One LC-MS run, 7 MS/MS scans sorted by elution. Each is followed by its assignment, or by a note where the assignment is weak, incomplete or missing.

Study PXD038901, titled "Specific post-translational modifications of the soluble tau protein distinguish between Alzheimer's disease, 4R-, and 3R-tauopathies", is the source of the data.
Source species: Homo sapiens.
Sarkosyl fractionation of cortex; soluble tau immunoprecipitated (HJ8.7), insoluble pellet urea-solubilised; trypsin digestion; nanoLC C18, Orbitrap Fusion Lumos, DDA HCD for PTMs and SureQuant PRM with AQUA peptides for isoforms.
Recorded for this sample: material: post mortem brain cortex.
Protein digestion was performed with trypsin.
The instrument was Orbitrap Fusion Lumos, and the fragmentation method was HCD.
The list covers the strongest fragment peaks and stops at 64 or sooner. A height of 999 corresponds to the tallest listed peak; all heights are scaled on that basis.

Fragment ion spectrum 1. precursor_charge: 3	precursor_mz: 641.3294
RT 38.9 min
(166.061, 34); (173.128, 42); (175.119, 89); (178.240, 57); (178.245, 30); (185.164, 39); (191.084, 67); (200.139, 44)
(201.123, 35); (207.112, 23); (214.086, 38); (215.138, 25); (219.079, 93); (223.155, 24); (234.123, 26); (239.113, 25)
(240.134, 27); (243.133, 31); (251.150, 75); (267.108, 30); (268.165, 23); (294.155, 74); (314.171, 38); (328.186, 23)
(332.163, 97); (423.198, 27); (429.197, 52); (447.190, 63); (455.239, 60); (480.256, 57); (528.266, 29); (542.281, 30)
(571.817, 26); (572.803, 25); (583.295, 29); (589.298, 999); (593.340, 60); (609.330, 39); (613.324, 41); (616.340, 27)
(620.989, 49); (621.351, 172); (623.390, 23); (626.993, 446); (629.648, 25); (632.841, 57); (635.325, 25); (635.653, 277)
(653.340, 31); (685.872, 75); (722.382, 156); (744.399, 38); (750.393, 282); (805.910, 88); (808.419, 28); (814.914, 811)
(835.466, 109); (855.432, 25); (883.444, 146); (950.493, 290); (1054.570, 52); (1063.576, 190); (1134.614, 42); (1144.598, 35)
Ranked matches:
#1 [Carbamyl]-IHEEEVRELQEQLAR (prob. 85%)
Modified residues: carbamylation on the N-terminus
Calculated monoisotopic mass: 1920.9654 Da
Error: +0.5 ppm
Intensity explained: 51%
Order not shown by the fragments: R7-L9, E11-A14
Fragment matches:
mz,ion
175.119,y1
616.340,y5
744.399,y6
571.817,y9 2+
621.351,y10 2+
685.872,y11 2+
750.393,y12 2+
814.914,y13 2+
883.444,y14 2+
589.298,y14 3+
294.155,b2
423.198,b3
805.910,y13-H2O 2+
635.325,parent-H2O 3+
635.653,parent-NH3 3+

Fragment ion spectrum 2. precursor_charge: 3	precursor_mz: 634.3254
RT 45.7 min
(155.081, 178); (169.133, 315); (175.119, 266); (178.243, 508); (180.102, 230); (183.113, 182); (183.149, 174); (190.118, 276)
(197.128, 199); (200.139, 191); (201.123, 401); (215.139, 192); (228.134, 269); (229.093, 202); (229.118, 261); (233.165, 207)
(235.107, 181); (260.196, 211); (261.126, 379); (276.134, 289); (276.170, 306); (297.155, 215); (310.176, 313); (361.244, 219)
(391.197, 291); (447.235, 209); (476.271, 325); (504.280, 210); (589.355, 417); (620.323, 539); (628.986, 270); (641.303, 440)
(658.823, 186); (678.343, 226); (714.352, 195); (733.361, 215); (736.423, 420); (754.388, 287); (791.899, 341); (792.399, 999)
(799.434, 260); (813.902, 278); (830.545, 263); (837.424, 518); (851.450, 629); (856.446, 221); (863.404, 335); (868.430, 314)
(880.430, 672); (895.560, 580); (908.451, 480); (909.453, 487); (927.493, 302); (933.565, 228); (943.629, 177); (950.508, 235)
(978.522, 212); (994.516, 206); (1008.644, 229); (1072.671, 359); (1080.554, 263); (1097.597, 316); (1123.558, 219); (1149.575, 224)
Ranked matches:
#1 FKDIFQEIFDK[Carbamyl]HYK (prob. 85%)
Modified residues: carbamylation on K11
Calculated monoisotopic mass: 1899.9519 Da
Error: +1.3 ppm
Intensity explained: 18%
Order not shown by the fragments: F1-K2, F5-E7, D10-K11, Y13-K14
Fragment matches:
mz,ion
310.176,y2
447.235,y3
733.361,y5
880.430,y6
276.170,b2
391.197,b3
504.280,b4
908.451,b7
863.404,y6-NH3
909.453,b7 M+1

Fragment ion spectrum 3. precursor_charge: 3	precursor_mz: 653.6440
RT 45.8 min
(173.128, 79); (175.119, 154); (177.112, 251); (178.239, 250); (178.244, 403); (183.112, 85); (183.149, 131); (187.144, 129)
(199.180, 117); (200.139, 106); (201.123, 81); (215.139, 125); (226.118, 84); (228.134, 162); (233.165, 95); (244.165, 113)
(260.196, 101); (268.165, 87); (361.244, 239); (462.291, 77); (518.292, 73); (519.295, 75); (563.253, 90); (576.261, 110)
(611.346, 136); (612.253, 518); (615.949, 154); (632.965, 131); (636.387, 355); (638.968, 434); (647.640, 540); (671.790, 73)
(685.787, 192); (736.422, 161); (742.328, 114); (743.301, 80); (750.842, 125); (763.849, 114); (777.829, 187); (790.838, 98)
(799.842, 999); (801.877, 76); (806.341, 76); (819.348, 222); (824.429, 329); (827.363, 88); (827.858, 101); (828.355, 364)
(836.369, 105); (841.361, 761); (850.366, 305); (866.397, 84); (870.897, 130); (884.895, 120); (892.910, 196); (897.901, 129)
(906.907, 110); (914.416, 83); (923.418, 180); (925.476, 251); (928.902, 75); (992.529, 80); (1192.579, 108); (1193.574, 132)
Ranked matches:
#1 LNEHFLNTTDFLDTIK + a calcium ion in place of two protons (+37.947 Da) (site open) (prob. 90%)
Fragment matches:
mz,ion
260.196,y2
361.244,y3
736.422,y6
801.877,y13 2+
866.397,y14 2+
923.418,y15 2+
615.949,y15 3+
228.134,b2
612.253,b10 2+
685.787,b11 2+
742.328,b12 2+
799.842,b13 2+
850.366,b14 2+
906.907,b15 2+
914.416,y15-H2O 2+
790.838,b13-H2O 2+
841.361,b14-H2O 2+
897.901,b15-H2O 2+
200.139,a2
647.640,parent-H2O 3+
187.144,internal TI-CO
215.139,internal TI

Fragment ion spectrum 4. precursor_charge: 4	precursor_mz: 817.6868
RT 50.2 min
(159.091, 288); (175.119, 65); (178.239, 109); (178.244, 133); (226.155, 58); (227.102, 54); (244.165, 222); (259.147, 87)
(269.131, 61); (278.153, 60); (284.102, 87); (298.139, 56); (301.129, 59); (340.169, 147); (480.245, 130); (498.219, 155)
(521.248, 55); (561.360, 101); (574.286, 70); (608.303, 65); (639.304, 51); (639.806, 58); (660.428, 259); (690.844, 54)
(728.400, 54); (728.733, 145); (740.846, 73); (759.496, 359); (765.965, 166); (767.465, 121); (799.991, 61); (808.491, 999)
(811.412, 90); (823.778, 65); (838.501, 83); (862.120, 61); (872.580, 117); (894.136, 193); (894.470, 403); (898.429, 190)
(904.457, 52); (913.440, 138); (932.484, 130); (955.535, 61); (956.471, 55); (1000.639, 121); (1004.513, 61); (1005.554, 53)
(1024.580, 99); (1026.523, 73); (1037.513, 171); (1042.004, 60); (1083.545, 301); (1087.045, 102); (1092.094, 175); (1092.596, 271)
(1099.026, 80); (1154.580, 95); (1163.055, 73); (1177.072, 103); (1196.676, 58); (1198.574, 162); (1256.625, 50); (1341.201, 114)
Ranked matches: no reliable match

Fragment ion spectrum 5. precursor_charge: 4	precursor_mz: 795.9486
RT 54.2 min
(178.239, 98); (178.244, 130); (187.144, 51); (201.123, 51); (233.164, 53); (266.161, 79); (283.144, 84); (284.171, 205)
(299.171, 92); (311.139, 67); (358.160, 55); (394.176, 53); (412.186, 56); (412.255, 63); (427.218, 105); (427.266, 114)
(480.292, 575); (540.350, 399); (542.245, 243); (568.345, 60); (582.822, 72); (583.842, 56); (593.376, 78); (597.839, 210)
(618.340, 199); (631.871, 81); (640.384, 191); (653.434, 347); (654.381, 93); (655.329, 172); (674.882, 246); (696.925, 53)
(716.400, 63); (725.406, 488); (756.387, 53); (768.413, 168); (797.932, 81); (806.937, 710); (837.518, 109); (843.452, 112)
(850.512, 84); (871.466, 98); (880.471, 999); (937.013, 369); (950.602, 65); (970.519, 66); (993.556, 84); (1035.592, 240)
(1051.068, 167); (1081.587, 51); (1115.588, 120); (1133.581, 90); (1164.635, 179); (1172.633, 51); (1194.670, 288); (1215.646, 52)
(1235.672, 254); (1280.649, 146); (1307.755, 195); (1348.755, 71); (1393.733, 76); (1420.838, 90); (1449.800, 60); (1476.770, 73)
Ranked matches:
#1 IKQGLLPSLEDLLFYTIAEGQEKIPVHK as its M+1 isotope (prob. 99%)
Modified residues: none
Calculated monoisotopic mass: 3178.7642 Da
Intensity explained: 84%
Order not shown by the fragments: I1-G4, G20-Q21, E22-K23, P25-V26, H27-K28
Fragment matches:
mz,ion
284.171,y2
480.292,y4
593.376,y5
850.512,y7
1035.592,y9
1164.635,y10
582.822,y10 2+
1235.672,y11
618.340,y11 2+
1348.755,y12
674.882,y12 2+
1449.800,y13
725.406,y13 2+
806.937,y14 2+
880.471,y15 2+
937.013,y16 2+
993.556,y17 2+
1051.068,y18 2+
1115.588,y19 2+
1215.646,y21 2+
427.266,b4
540.350,b5
653.434,b6
837.518,b8
950.602,b9
1194.670,b11
597.839,b11 2+
1307.755,b12
654.381,b12 2+
1420.838,b13
266.161,y2-H2O
716.400,y13-H2O 2+
797.932,y14-H2O 2+
871.466,y15-H2O 2+
201.123,internal SL
283.144,internal FY-CO
299.171,internal QGL
311.139,internal FY
358.160,internal LED
394.176,internal FYT-H2O
412.186,internal FYT
412.255,internal QGLL
427.218,internal PSLE
542.245,internal PSLED
655.329,internal PSLEDL

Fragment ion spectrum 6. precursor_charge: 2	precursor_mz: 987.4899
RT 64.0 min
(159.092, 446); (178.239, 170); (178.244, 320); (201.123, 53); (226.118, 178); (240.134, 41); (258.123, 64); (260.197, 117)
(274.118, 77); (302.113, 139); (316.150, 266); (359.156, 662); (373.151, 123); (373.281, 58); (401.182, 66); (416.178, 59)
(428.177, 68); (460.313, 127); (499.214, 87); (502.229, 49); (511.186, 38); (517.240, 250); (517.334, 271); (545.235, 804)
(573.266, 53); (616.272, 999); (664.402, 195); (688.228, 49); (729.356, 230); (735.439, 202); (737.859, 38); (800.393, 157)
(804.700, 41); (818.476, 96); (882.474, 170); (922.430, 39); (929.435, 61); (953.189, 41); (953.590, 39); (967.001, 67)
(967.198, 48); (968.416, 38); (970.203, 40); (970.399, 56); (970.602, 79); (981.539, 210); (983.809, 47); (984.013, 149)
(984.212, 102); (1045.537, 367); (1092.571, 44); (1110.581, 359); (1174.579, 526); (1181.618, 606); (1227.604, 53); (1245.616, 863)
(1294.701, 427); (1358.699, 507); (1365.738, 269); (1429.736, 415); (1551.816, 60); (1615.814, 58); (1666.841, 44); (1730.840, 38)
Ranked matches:
#1 [Carbamyl]-TVDWALAEYM[Oxidation]AFGSLLK (prob. 90%)
Modified residues: carbamylation on the N-terminus and oxidation on M10
Calculated monoisotopic mass: 1972.9605 Da
Error: +2.4 ppm
Intensity explained: 84%
Order not shown by the fragments: T1-V2, L16-K17
Fragment matches:
mz,ion
260.197,y2
373.281,y3
460.313,y4
517.334,y5
664.402,y6
735.439,y7
882.474,y8
1045.537,y9
1174.579,y10
1245.616,y11
1358.699,y12
1429.736,y13
1615.814,y14
1730.840,y15
359.156,b3
545.235,b4
616.272,b5
729.356,b6
800.393,b7
929.435,b8
818.476,y8-CH4SO
981.539,y9-CH4SO
1110.581,y10-CH4SO
1181.618,y11-CH4SO
1227.604,y11-H2O
1294.701,y12-CH4SO
1365.738,y13-CH4SO
1551.816,y14-CH4SO
1666.841,y15-CH4SO
226.118,b2-H2O
517.240,a4
201.123,internal SL
258.123,internal WA
274.118,internal DW-CO
302.113,internal DW
373.151,internal DWA
401.182,internal VDW
511.186,internal AEYM[Oxidation]
159.092,Imm-W

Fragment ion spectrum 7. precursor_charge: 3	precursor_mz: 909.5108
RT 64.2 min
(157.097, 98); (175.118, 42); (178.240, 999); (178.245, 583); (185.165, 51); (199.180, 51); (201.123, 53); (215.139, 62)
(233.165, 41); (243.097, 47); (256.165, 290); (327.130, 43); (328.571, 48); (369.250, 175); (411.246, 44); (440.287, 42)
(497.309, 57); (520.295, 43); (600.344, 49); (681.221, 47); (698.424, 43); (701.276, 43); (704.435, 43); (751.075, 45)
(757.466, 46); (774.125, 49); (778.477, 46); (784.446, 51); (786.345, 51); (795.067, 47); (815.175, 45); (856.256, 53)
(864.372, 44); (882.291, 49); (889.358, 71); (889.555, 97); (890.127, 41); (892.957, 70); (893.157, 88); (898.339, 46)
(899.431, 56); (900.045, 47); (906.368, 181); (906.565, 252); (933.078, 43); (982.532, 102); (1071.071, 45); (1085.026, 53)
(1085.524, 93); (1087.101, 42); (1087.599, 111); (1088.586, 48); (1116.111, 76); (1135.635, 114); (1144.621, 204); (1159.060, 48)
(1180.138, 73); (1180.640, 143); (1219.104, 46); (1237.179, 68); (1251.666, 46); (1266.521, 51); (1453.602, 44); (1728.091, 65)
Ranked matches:
#1 [Carbamyl]-LVLAGGPLGLMQAVLDHTIPYLHVR (prob. 40%)
Fragment matches:
mz,ion
175.118,y1
411.246,y3
784.446,y6
1135.635,y9
1087.101,y19 2+
157.097,b1
256.165,b2
369.250,b3
440.287,b4
497.309,b5